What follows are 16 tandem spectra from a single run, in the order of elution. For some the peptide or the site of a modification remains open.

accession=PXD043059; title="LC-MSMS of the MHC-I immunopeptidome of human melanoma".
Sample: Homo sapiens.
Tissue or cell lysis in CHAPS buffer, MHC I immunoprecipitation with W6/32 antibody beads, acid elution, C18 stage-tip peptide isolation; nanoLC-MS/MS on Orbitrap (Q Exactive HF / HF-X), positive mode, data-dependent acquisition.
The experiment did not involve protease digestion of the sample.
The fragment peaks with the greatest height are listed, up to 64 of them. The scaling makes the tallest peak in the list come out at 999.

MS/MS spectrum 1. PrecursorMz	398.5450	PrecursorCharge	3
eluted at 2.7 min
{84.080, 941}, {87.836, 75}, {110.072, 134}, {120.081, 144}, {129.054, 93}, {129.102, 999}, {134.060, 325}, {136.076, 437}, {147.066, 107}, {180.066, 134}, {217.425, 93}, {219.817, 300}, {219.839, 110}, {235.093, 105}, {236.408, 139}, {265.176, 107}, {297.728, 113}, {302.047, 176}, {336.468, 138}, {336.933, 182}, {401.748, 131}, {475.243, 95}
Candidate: unassigned

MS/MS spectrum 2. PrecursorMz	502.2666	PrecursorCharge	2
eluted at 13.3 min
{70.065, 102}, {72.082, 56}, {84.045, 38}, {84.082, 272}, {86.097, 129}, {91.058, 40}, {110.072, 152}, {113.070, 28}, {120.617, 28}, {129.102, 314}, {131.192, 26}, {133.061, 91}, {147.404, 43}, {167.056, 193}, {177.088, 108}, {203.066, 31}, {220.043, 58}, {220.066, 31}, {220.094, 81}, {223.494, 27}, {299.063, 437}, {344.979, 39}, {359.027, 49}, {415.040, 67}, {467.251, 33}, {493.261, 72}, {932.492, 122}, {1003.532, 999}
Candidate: unknown

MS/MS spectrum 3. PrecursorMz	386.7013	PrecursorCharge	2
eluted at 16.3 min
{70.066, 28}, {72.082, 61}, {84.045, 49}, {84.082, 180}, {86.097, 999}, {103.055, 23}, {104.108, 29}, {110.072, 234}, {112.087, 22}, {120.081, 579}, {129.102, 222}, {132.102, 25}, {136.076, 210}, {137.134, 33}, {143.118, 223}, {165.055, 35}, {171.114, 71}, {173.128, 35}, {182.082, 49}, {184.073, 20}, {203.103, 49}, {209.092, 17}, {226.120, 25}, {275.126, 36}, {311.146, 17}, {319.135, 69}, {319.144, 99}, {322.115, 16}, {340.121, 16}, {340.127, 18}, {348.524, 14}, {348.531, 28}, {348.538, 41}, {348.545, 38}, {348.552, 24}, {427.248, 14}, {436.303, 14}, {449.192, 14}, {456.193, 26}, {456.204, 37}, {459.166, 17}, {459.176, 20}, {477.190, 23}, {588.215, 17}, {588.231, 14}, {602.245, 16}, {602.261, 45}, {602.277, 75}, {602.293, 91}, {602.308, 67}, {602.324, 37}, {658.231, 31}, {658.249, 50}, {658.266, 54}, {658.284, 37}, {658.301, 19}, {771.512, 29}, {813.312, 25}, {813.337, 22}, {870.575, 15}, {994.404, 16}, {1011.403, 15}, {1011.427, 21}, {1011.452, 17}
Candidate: unknown

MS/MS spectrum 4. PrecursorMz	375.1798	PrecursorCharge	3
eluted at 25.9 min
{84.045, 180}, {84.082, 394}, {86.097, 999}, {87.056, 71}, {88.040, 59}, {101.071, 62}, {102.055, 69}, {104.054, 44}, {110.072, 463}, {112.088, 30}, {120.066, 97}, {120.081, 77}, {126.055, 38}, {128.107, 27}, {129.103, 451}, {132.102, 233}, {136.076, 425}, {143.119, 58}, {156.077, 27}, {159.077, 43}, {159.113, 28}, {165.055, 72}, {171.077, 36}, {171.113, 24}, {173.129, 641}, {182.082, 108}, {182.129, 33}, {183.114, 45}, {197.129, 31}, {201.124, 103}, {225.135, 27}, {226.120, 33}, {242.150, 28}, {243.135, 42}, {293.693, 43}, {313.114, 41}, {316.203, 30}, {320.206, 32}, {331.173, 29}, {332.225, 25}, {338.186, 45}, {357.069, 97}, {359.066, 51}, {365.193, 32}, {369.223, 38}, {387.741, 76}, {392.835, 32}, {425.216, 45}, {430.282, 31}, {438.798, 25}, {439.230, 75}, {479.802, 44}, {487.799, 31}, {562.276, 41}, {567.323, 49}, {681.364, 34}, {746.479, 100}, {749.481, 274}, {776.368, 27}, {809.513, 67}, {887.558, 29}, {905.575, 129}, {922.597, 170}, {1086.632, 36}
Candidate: VTM(ox)DVHSRY (99%)
Chemical formula: C47H74N14O16S
Backbone bonds with an ion: 7 of 8
Order not shown by the fragments: V1-T2
Marked peaks: {"y1": 182.082, "y2": 338.186, "y3": 425.216, "y4": 562.276, "y5^2+": 331.173, "y6": 776.368, "b2": 201.124, "b2-H2O": 183.114, "a2": 173.129, "imm(D)": 88.040, "imm(M)": 104.054, "imm(H)": 110.072, "imm(R-NH3)": 112.088, "imm(Y)": 136.076}

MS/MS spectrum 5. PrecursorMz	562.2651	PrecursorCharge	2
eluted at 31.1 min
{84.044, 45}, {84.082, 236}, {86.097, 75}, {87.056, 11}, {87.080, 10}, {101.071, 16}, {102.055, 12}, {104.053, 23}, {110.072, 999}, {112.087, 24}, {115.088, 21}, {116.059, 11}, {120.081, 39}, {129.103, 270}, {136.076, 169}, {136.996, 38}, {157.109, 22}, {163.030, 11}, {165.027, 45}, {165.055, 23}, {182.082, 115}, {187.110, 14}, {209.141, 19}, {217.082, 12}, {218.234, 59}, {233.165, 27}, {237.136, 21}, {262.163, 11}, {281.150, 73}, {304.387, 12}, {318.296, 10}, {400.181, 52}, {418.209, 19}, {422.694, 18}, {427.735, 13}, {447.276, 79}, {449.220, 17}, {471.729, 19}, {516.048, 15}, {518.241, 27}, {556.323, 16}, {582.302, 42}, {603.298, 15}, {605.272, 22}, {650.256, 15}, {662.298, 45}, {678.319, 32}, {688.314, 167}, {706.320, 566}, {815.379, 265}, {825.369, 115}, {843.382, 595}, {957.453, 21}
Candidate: unassigned

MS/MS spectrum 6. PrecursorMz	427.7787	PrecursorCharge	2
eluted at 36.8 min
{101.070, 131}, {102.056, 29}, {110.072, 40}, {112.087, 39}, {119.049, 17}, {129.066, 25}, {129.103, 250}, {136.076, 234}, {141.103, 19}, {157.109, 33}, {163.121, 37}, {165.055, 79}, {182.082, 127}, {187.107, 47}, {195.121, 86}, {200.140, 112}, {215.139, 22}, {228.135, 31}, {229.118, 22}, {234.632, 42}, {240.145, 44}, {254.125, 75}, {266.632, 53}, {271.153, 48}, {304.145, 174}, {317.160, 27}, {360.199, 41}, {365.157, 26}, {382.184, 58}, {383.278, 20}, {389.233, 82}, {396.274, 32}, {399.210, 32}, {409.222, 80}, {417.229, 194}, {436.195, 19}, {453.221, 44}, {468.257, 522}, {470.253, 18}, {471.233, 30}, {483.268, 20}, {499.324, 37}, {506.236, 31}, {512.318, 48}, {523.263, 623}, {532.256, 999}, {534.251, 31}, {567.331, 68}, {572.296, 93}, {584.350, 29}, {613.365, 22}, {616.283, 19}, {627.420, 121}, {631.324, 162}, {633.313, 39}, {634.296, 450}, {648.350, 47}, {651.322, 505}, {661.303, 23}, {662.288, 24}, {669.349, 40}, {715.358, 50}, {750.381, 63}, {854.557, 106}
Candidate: unassigned
Part of the spectrum fits: RM(ox)IDVQNRAY (3+), giving y1 182.082, b2 304.145, y3 409.222, b3 417.229, y4 523.263, b4 532.256, b5 631.324, y5 651.322

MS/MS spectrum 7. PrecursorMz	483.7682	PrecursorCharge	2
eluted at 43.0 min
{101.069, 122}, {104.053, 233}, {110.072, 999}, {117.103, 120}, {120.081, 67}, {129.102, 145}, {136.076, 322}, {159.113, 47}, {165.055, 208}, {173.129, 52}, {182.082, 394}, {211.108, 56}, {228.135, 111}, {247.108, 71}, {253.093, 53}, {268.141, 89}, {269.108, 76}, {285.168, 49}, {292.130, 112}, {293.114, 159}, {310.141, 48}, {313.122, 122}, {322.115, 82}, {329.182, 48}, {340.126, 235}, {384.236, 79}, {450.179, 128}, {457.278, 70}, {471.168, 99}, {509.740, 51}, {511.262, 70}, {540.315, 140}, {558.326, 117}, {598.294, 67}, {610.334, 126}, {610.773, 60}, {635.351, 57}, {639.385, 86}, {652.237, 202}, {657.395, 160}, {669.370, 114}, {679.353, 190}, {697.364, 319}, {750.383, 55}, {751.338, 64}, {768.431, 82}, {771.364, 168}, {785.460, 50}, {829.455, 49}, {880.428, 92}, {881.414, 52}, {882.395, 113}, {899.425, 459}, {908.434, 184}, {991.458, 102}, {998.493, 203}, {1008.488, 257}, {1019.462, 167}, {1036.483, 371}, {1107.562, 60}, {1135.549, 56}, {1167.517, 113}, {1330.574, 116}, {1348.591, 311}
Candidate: KTQVTVQY (85%); anything else (15%)
Chemical formula: C43H71N11O14
Backbone bonds with an ion: 4 of 7
Order not shown by the fragments: K1-V4
Marked peaks: {"y1": 182.082, "y2": 310.141, "b4": 457.278, "b5": 558.326, "b6": 657.395, "b7": 785.460, "y2-H2O": 292.130, "y2-NH3": 293.114, "b5-H2O": 540.315, "b6-H2O": 639.385, "b7-NH3": 768.431, "imm(Y)": 136.076}
Apparently also in the isolation window: VQRPESVSDHMY (3+), giving b2 228.135, y2 313.122, b3 384.236, y3 450.179, b5 610.334, y5 652.237, b6 697.364, b9 998.493, b10 1135.549, y11 1348.591

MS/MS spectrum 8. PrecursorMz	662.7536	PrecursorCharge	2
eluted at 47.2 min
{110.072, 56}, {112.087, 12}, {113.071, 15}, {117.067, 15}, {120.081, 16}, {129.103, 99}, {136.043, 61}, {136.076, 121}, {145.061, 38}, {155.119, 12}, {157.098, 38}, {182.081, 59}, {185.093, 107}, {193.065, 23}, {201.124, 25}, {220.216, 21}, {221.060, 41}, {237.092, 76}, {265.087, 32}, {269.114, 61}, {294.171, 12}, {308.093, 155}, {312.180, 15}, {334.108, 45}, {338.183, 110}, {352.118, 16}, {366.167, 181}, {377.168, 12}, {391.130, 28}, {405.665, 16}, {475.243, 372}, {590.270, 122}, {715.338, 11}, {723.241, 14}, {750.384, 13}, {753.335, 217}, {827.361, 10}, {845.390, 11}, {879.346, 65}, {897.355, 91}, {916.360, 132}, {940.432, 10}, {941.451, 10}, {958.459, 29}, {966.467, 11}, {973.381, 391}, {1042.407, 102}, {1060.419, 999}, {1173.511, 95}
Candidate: no reliable match

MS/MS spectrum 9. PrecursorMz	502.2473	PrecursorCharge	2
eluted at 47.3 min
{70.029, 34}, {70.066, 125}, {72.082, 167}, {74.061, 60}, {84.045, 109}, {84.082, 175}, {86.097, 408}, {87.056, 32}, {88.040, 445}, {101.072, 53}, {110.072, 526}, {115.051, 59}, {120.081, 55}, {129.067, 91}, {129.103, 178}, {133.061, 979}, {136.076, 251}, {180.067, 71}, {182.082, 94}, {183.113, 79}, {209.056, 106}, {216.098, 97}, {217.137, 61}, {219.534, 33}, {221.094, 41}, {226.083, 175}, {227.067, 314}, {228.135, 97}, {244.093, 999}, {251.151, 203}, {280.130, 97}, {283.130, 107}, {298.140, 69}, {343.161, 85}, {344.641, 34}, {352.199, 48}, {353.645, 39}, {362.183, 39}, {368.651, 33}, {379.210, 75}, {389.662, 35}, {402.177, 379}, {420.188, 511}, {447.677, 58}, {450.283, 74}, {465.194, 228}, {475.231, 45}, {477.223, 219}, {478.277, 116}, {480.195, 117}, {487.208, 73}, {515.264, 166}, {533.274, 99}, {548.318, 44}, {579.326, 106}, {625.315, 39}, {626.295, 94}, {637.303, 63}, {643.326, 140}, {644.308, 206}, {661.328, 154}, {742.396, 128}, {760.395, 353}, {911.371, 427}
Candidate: DQVQIHTY (98%)
Chemical formula: C44H66N12O15
Backbone bonds with an ion: 6 of 7
Order not shown by the fragments: D1-Q2
Marked peaks: {"y1": 182.082, "y2": 283.130, "y3": 420.188, "y4": 533.274, "y5": 661.328, "y6": 760.395, "b2": 244.093, "b3": 343.161, "y3-H2O": 402.177, "y4-H2O": 515.264, "y5-H2O": 643.326, "y5-NH3": 644.308, "y6-H2O": 742.396, "b2-H2O": 226.083, "b2-NH3": 227.067, "a1": 88.040, "a2": 216.098, "int. QV": 228.135, "int. IH": 251.151, "int. IHT": 352.199, "int. QIH": 379.210, "int. VQIH": 478.277, "imm(V)": 72.082, "imm(T)": 74.061, "imm(Q-NH3)": 84.045, "imm(L/I)": 86.097, "imm(Q)": 101.072, "imm(H)": 110.072, "imm(Y)": 136.076}

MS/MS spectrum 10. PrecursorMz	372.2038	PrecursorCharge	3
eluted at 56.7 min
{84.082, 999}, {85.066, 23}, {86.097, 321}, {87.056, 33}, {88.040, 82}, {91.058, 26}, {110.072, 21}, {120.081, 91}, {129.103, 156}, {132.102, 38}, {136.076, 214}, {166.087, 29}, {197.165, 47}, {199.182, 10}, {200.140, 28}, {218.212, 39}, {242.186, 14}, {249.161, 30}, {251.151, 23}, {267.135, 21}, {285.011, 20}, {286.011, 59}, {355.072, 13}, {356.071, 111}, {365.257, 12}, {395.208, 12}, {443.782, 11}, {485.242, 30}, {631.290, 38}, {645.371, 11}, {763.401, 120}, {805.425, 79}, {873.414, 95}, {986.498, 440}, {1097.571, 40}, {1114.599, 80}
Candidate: KLLHM(ox)ESQL (55%); anything else (45%)
Marked peaks: {"y1": 132.102, "y7": 873.414, "y8": 986.498, "b2": 242.186, "y8-NH3^2+": 485.242, "precursor": 1114.599, "imm(K-NH3)": 84.082, "imm(L/I)": 86.097, "imm(H)": 110.072}

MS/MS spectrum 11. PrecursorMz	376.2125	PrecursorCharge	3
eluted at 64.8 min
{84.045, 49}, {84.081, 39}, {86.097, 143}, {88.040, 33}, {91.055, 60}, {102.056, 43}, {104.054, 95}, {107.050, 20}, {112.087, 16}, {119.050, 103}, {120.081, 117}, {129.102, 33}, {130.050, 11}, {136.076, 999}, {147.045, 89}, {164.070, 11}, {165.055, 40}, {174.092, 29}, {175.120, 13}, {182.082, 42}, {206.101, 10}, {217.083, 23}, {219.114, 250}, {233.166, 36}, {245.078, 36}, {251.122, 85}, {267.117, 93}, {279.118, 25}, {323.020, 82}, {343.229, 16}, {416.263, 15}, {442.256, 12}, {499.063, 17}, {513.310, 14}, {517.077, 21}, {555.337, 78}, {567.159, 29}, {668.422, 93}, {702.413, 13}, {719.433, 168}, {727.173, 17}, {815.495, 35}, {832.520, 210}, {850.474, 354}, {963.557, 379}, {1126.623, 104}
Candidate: YMFLRQRL (90%)
Chemical formula: C52H83N15O11S
Backbone bonds with an ion: 4 of 7
Order not shown by the fragments: L4-R5, Q6-L8
Marked peaks: {"y3": 416.263, "y5^2+": 343.229, "y6": 832.520, "y7": 963.557, "y4-NH3": 555.337, "y5-NH3": 668.422, "y6-NH3": 815.495, "a2": 267.117, "precursor": 1126.623, "int. MF-CO": 251.122, "int. MF": 279.118, "imm(Q-NH3)": 84.045, "imm(L/I)": 86.097, "imm(M)": 104.054, "imm(R-NH3)": 112.087, "imm(F)": 120.081, "imm(Y)": 136.076}

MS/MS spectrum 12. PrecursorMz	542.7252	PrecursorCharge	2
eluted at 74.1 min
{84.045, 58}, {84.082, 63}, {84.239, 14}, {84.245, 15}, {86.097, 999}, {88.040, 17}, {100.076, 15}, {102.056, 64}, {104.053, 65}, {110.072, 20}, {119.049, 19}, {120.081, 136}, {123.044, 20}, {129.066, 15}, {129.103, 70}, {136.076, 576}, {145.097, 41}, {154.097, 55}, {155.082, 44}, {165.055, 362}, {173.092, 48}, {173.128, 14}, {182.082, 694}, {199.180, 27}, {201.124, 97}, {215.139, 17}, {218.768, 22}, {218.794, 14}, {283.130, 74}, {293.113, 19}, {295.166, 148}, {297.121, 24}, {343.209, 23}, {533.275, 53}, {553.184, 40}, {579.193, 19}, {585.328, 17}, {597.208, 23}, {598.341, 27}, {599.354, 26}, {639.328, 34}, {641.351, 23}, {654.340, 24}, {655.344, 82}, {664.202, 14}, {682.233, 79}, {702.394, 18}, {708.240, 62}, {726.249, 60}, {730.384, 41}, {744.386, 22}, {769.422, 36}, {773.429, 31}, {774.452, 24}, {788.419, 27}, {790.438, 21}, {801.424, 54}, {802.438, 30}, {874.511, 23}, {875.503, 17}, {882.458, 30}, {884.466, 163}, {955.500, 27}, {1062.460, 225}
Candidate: not identified

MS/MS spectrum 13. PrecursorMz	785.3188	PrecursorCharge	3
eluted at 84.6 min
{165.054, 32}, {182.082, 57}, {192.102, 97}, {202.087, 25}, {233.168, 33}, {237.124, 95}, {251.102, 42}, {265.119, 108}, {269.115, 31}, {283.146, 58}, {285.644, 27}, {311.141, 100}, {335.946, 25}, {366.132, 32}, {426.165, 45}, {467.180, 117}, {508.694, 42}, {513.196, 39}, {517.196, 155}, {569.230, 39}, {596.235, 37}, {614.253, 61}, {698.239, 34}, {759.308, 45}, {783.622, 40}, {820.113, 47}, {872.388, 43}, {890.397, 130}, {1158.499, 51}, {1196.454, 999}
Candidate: no confident match

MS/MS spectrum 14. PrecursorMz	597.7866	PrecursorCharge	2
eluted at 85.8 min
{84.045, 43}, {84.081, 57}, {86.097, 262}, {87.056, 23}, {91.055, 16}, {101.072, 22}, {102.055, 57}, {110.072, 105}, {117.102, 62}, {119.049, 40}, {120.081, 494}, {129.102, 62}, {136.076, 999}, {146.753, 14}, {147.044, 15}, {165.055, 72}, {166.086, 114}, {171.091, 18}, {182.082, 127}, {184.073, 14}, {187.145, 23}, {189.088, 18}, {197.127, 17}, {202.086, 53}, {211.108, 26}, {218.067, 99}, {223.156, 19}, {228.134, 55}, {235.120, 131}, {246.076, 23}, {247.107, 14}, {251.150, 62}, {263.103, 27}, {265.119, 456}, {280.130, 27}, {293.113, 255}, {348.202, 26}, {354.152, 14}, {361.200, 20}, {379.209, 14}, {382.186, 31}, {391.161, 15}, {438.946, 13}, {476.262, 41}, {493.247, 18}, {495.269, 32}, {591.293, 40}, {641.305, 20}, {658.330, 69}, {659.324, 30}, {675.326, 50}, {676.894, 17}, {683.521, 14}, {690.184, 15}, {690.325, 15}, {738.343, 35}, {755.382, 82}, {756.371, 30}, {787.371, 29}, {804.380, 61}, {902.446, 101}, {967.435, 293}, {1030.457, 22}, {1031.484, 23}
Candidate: YEFPHLQNF (98%)
Chemical formula: C58H75N13O15
Backbone bonds with an ion: 7 of 8
Order not shown by the fragments: H5-L6
Marked peaks: {"y1": 166.086, "y2": 280.130, "y5": 658.330, "y6": 755.382, "y7": 902.446, "y8": 1031.484, "b2": 293.113, "b6": 787.371, "y2-NH3": 263.103, "y3-NH3": 391.161, "y5-NH3": 641.305, "y6-NH3": 738.343, "a2": 265.119, "int. HL-CO": 223.156, "int. PH": 235.120, "int. HL": 251.150, "int. PHL": 348.202, "int. HLQ": 379.209, "int. FPH": 382.186, "int. PHLQ": 476.262, "int. FPHL": 495.269, "imm(E-H2O)": 84.045, "imm(L/I)": 86.097, "imm(N)": 87.056, "imm(Q)": 101.072, "imm(E)": 102.055, "imm(H)": 110.072, "imm(F)": 120.081, "imm(Y)": 136.076}

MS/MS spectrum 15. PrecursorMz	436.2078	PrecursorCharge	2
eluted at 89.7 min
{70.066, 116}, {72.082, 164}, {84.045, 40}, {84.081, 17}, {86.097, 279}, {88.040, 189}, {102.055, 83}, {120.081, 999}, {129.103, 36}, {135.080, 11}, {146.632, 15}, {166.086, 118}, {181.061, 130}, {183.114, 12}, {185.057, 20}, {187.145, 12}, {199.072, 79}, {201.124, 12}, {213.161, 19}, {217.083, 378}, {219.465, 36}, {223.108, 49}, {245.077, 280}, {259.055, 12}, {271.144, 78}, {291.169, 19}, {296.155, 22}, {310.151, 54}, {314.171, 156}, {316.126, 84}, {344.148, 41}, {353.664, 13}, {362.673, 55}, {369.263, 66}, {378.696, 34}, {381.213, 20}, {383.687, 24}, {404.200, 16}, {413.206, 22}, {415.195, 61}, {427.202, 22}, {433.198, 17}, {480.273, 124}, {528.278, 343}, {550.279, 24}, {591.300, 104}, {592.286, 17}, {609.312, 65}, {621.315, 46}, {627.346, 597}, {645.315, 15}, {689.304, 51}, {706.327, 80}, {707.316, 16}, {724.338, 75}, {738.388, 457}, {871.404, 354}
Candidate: not identified

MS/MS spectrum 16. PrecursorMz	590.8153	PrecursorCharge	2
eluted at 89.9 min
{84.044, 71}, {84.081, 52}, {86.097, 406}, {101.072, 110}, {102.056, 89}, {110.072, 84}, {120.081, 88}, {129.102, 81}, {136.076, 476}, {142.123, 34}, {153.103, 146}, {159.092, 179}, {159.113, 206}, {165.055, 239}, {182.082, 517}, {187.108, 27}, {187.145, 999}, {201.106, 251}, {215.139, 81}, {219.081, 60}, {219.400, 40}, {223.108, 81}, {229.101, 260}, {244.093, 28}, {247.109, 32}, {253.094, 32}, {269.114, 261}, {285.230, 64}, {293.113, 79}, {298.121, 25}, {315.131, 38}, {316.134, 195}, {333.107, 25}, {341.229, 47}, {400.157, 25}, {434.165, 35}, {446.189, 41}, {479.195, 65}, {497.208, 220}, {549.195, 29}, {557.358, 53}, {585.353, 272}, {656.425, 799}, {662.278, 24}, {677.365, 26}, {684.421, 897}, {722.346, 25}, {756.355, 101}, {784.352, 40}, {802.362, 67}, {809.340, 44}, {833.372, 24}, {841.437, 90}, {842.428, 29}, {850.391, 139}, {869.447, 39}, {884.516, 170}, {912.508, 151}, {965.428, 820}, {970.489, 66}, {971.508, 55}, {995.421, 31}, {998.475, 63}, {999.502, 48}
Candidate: RALPFVPMSY (95%)
Chemical formula: C56H85N13O13S
Backbone bonds with an ion: 6 of 9
Order not shown by the fragments: R1-L3, P4-F5
Marked peaks: {"y1": 182.082, "y2": 269.114, "y3": 400.157, "y4": 497.208, "b3": 341.229, "b5": 585.353, "b6": 684.421, "b8": 912.508, "y4-H2O": 479.195, "a5": 557.358, "a6": 656.425, "a8": 884.516, "int. PMS-H2O": 298.121, "int. PMS": 316.134, "imm(L/I)": 86.097, "imm(F)": 120.081, "imm(Y)": 136.076}